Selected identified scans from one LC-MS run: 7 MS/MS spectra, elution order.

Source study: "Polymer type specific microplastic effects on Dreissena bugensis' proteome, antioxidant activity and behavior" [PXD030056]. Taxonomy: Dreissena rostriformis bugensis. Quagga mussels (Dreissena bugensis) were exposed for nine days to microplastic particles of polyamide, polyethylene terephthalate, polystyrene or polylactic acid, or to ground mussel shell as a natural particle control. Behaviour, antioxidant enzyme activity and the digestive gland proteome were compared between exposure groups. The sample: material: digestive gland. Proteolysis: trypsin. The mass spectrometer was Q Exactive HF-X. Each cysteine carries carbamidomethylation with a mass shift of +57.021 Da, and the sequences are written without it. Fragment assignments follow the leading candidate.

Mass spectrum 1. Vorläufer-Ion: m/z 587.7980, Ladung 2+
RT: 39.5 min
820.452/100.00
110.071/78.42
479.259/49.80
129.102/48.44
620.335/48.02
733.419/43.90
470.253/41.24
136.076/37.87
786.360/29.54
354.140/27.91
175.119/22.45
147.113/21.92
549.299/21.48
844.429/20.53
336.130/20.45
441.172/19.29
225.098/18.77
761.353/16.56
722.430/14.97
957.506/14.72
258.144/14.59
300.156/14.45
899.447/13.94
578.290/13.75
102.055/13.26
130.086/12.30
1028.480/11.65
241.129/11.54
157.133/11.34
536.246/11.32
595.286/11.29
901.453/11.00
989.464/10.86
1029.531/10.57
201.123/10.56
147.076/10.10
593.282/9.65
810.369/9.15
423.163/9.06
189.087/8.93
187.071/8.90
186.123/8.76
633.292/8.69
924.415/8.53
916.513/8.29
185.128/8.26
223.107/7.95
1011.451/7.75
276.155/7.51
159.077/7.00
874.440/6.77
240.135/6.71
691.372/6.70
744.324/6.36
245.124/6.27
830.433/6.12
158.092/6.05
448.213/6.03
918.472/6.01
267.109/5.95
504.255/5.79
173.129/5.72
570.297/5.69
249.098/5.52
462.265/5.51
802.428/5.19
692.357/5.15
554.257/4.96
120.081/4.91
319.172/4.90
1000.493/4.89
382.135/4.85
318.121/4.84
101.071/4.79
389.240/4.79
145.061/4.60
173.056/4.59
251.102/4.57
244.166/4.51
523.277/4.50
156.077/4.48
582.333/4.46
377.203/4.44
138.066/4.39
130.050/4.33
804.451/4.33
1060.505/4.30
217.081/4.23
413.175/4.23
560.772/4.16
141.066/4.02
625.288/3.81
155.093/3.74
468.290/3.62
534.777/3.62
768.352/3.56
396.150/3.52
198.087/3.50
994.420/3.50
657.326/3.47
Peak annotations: y1 +R (175.119) | y4 +SLS (462.265) | y5 +S (549.299) | y6 +A (620.335) | y7 +L (733.419) | y8 +S (820.452) | y9 +H (957.506) | y9++ (479.259) | b2 +SE (217.081) | b3 +H (354.140) | b4 +S (441.172) | b5 +L (554.257) | b6 +A (625.288) | y1-NH3 (158.092) | y2-NH3 (245.124) | y9-H2O++ (470.253) | y10-H2O++ (534.777) | b3-H2O (336.130) | b4-H2O (423.163) | b5-H2O (536.246) | a2 (189.087) | a4 (413.175) | parent-H2O++ (578.290) | internal AS-H2O (141.066) | internal LA-CO (157.133) | internal AS (159.077) | internal SL-CO (173.129) | internal LA (185.128) | internal SL (201.123) | internal HS (225.098) | internal EH-H2O (249.098) | internal EH (267.109) | imm(E) (102.055) | imm(H) (110.071)
Assignment: SEHSLASSLSR at M+1 - firm, 99%
Modifications: none

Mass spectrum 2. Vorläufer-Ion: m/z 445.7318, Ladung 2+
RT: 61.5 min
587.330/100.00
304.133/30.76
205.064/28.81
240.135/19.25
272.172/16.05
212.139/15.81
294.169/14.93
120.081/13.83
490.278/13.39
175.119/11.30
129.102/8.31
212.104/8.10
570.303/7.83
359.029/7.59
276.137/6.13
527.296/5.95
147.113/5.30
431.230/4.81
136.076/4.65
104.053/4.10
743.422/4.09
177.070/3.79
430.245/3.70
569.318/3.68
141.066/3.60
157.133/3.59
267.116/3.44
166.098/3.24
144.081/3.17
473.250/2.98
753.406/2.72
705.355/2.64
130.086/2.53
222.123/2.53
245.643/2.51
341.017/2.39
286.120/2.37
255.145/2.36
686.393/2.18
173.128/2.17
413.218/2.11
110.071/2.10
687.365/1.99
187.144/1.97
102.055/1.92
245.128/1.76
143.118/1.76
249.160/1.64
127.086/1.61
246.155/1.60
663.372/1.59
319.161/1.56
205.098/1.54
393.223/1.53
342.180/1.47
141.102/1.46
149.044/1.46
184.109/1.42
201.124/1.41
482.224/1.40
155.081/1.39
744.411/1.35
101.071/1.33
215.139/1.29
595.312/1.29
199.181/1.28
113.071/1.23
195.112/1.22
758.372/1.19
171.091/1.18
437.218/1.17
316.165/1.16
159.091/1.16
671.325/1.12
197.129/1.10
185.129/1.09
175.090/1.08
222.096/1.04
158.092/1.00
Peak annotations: y1 +R (175.119) | y2 +A (246.155) | y3 +F (393.223) | y4 +P (490.278) | y4++ (245.643) | y5 +P (587.330) | y5++ (294.169) | y6 +V (686.393) | y7 +G (743.422) | b2 +M[Oxidation]G (205.064) | b3 +V (304.133) | y1-NH3 (158.092) | y4-NH3 (473.250) | y5-NH3 (570.303) | b2-CH4SO (141.066) | b3-CH4SO (240.135) | b3-H2O (286.120) | a2 (177.070) | a3 (276.137) | parent-NH3++ (437.218) | internal PP (195.112) | internal VP (197.129) | internal PF (245.128) | internal PFA (316.165) | internal PPF (342.180) | internal PPFA (413.218) | imm(M) (104.053) | imm(F) (120.081)
Assignment: M[Oxidation]GVPPFAR - firm, 99%
Modifications: oxidation on M1 | Termini: one end was not made by the enzyme

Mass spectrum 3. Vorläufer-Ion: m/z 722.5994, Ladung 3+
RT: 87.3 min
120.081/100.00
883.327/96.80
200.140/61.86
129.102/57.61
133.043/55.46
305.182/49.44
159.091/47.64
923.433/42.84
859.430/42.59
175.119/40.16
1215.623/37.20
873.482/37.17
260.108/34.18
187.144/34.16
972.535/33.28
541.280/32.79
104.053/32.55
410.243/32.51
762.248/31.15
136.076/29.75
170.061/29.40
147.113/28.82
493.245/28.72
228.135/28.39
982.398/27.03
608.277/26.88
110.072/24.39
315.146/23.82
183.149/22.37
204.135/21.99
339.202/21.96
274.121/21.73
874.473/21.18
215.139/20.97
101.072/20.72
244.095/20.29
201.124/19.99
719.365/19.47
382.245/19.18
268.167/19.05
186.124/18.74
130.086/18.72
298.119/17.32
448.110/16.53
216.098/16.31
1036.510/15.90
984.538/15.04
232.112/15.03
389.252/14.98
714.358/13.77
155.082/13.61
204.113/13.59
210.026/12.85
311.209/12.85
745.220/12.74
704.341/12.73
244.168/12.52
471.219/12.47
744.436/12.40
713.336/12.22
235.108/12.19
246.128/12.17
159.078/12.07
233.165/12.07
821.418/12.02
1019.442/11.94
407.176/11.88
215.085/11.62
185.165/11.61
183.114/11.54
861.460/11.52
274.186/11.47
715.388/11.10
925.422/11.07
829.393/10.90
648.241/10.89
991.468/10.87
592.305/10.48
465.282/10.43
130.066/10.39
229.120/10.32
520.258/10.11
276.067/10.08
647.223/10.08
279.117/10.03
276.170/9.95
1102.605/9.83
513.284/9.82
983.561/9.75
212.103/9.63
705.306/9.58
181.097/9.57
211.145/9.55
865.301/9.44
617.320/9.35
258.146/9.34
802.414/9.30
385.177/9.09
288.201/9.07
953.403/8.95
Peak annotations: y1 +K (147.113) | y2 +G (204.135) | y3 +T (305.182) | y5 +GM (493.245) | y6 +D (608.277) | y8 +CD (883.327) | y9 +V (982.398) | b2 +WQ (315.146) | b5 +DGC (647.223) | b6 +D (762.248) | y1-H2O (129.102) | y1-NH3 (130.086) | y2-H2O (186.124) | b2-NH3 (298.119) | b6-NH3 (745.220) | internal DGCD (448.110) | imm(Q) (101.072) | imm(M) (104.053) | imm(F) (120.081) | imm(C(cam)) (133.043) | imm(W) (159.091)
Assignment: WQDGCDFNCVCDDGMTGK at M+1 - firm, 98%
Modifications: only the fixed ones

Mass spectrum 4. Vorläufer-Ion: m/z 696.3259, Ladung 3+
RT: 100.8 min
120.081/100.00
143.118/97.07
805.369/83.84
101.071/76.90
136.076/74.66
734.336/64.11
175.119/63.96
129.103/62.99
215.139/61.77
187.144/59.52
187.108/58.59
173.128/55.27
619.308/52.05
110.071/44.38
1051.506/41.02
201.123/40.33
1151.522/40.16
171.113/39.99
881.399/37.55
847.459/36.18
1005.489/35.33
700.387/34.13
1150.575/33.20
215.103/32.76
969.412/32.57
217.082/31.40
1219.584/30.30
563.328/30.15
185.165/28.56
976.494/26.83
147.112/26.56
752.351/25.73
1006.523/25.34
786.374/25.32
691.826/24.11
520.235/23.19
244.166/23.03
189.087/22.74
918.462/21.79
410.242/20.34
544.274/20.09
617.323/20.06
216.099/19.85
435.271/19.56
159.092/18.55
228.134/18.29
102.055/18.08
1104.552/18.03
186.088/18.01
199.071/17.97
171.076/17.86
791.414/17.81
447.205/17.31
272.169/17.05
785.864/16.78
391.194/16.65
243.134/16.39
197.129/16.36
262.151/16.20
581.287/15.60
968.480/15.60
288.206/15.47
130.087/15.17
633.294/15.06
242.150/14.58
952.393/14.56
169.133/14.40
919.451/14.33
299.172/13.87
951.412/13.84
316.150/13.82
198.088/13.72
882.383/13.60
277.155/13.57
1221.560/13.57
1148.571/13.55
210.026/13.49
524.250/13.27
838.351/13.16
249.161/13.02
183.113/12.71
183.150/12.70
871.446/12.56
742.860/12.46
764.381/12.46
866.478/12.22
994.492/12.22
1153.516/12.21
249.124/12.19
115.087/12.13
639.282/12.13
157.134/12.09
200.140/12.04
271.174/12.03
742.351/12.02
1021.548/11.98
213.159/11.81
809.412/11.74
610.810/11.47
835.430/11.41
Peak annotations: y1 +R (175.119) | y2 +L (288.206) | y3 +F (435.271) | y4 +Q (563.328) | y5 +H (700.387) | y6 +F (847.459) | y7 +E (976.494) | y8 +Q (1104.552) | y9 +D (1219.584) | y10++ +Y (691.826) | y11++ +T (742.351) | y12++ +S (785.864) | b2 +GL (171.113) | b3 +Q (299.172) | y8-NH3++ (544.274) | a2 (143.118) | a3 (271.174) | imm(Q) (101.071) | imm(E) (102.055) | imm(H) (110.071) | imm(F) (120.081) | imm(Y) (136.076) | y11++ M+1 (742.860)
Assignment: GLQSESTYDQEFHQFLR at M+2 - firm, 98%
Modifications: none

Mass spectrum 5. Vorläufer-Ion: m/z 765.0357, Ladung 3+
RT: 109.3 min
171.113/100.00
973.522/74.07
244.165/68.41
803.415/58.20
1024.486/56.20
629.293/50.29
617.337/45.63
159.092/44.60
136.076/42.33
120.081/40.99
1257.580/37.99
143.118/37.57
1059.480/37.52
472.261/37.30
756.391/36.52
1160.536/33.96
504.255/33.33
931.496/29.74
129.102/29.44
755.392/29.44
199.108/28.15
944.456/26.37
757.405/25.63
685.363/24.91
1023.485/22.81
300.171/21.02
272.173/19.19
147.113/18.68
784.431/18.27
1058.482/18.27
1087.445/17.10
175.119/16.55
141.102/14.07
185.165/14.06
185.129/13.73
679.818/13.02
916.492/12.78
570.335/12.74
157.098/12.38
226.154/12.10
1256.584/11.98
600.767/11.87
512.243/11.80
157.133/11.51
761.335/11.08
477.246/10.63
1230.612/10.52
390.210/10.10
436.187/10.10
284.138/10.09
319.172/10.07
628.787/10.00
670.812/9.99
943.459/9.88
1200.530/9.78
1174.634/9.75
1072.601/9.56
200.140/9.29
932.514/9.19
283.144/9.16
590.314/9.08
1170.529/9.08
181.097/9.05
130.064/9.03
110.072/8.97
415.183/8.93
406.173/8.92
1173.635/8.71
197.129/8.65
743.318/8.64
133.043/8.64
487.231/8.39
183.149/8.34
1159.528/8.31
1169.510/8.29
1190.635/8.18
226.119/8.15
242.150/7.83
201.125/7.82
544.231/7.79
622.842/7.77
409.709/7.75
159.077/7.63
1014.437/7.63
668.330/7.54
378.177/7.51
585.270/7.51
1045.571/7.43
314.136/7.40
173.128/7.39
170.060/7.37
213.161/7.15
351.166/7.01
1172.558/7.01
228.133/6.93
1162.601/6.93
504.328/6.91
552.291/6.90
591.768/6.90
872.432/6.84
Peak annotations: y1 +R (175.119) | y3 +GS (319.172) | y4 +A (390.210) | y5 +N (504.255) | y6 +I (617.337) | y7 +W (803.415) | y8 +L (916.492) | y9 +G (973.522) | y11 +TV (1173.635) | b2 +IA (185.129) | b8 (761.335) | y5-NH3 (487.231) | b8-H2O (743.318) | a2 (157.133) | a3 (244.165) | imm(C(cam)) (133.043) | imm(W) (159.092) | y11 M+1 (1174.634)
Assignment: IASESSGEPTCTVGLWINAGSR at M+1 - firm, 99%
Modifications: only the fixed ones

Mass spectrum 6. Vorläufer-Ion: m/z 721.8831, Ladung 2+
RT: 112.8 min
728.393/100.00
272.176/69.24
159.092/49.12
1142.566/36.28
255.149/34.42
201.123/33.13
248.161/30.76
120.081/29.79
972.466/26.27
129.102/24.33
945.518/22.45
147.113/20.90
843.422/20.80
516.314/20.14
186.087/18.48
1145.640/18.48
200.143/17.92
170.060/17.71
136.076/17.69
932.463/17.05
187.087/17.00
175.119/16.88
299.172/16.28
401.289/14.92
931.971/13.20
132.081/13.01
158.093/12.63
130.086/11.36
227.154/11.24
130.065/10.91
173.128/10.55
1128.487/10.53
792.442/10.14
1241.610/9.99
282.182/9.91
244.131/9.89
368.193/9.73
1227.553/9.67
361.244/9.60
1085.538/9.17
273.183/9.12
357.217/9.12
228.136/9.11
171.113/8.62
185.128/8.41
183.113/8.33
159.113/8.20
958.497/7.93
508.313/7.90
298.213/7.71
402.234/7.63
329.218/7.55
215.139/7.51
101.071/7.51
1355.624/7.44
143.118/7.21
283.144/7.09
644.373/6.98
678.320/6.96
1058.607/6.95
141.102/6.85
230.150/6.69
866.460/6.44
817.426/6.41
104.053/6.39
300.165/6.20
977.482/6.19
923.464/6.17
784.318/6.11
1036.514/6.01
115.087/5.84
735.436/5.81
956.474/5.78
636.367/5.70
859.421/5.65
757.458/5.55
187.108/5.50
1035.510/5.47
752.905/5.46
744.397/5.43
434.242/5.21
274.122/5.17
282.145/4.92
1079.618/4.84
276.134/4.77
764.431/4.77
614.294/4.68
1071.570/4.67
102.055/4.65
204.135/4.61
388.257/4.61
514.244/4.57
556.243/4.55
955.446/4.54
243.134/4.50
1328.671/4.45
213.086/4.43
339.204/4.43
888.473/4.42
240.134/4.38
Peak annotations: y1 +R (175.119) | y3 +LI (401.289) | y4 +D (516.314) | y6 +PD (728.393) | y7 +D (843.422) | y8 +E (972.466) | y9 +L (1085.538) | y10 +G (1142.566) | y12 +SV (1328.671) | b2 +IS (201.123) | b4 +VG (357.217) | y1-NH3 (158.093) | y8-NH3 (955.446) | b2-H2O (183.113) | b3-H2O (282.182) | b4-H2O (339.204) | a2 (173.128) | a4 (329.218) | internal SVG (244.131) | imm(E) (102.055)
Assignment: ISVGLEDPDDLIR at M+1 - firm, 99%
Modifications: none

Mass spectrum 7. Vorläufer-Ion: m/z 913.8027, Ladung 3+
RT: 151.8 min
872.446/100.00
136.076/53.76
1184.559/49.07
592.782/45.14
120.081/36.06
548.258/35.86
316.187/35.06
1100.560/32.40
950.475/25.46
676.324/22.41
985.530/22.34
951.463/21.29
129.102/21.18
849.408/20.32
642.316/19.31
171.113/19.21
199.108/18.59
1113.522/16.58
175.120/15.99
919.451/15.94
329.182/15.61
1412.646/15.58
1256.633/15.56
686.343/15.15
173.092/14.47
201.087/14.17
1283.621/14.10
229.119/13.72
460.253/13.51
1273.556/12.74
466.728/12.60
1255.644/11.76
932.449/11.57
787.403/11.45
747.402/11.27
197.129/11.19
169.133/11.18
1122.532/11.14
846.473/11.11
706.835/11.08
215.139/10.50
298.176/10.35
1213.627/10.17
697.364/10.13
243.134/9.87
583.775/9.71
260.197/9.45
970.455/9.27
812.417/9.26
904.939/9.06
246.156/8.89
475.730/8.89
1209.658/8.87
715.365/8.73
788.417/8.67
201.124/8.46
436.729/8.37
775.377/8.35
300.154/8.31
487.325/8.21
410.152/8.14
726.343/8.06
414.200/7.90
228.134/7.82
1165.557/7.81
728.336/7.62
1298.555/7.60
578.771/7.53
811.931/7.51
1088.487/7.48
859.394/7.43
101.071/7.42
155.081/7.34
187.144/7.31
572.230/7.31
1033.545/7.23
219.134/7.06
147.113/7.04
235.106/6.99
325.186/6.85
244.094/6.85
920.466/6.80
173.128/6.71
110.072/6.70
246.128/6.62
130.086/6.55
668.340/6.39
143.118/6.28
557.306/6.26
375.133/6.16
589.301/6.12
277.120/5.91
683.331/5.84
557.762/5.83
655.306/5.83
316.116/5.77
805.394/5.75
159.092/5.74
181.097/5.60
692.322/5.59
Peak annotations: y1 +K (147.113) | y4 +NQA (460.253) | y5 +E (589.301) | y6 +S (676.324) | y8 +PV (872.446) | y8++ (436.729) | y9 +L (985.530) | y10 +D (1100.560) | y11 +L (1213.627) | b6 (686.343) | b7 +Y (849.408) | b8 +T (950.475) | b8++ (475.730) | b9 +Y (1113.522) | b10 +A (1184.559) | b10++ (592.782) | b11 +V (1283.621) | b11++ (642.316) | b12 +E (1412.646) | b12++ (706.835) | y1-H2O (129.102) | y1-NH3 (130.086) | y2-NH3 (201.124) | y3-NH3 (329.182) | b6-H2O (668.340) | b8-H2O (932.449) | b8-H2O++ (466.728) | b9-H2O++ (548.258) | b10-H2O++ (583.775) | internal AV-CO (143.118) | internal PV-CO (169.133) | internal AV (171.113) | internal PV (197.129) | internal EL-CO (215.139) | internal VE (229.119) | internal AY (235.106) | internal EL (243.134) | internal EN (244.094) | internal AVE (300.154) | internal PVSENQ (655.306) | imm(Q) (101.071) | imm(Y) (136.076)
Assignment: REESLAYTYAVELLDLPVSENQAK at M+1 - firm, 99%
Modifications: none